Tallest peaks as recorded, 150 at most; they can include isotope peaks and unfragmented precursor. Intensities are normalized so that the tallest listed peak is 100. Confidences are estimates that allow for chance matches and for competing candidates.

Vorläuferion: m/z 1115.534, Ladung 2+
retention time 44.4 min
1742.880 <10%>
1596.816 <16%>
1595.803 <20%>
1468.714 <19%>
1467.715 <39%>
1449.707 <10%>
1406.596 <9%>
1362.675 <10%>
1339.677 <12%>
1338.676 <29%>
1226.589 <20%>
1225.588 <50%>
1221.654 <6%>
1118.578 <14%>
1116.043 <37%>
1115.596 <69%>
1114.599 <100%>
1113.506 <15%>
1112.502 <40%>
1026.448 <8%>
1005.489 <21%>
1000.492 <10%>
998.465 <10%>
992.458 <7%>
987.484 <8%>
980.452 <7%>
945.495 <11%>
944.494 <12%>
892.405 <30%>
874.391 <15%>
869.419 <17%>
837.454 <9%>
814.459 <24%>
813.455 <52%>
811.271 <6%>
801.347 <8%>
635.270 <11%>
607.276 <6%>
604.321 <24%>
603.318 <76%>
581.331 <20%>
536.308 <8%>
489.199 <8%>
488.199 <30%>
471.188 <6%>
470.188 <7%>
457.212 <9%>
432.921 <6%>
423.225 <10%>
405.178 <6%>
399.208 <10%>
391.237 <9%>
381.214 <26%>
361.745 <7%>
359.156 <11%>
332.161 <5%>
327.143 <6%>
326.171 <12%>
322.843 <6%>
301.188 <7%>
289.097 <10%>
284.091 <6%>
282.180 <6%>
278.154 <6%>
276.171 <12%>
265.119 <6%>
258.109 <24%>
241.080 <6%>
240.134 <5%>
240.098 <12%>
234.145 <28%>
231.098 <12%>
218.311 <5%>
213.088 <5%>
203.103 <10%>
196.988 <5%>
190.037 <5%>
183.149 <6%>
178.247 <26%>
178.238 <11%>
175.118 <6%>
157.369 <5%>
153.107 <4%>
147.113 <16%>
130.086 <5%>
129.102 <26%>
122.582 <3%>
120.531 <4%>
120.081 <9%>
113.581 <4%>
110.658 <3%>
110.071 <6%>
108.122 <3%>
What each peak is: 120.08 imm. F, 129.10 y1-H2O, 130.09 y1-NH3, 147.11 y1, 203.10 a2, 213.09 b2-H2O, 231.10 b2, 234.15 y2, 240.10 int EQ-H2O, 258.11 int EQ, 276.17 int FK, 289.10 int C[Carbamidomethyl]Q, 359.16 b3, 381.21 y3, 405.18 int QEF, 470.19 b4-H2O, 488.20 b4, 489.20 b4 isotope, 581.33 y5, 607.28 a5, 635.27 b5, 869.42 y7, 874.39 b7-H2O, 892.41 b7, 980.45 y8-H2O, 987.48 b8-H2O, 998.47 y8, 1000.49 y16(2+), 1005.49 b8, 1112.50 y9, 1113.51 y9 isotope, 1118.58 b9, 1225.59 y10, 1226.59 y10 isotope, 1338.68 y11, 1339.68 y11 isotope, 1449.71 y12-H2O, 1467.72 y12, 1468.71 y12 isotope, 1595.80 y13, 1596.82 y13 isotope, 1742.88 y14
Proposed peptide: TEQEFKEILNEC[Carbamidomethyl]QSLFSK [high]
Mods: carbamidomethylation on C12
Molecular formula: C97H152N24O34S
Explained intensity: 50%
Backbone bonds with an ion: 14 of 17

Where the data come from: This sample is of Prevotella intermedia ATCC 25611 = DSM 20706 origin. The digest was prepared with trypsin. Fragment spectra were generated by HCD and measured on Orbitrap Fusion Lumos.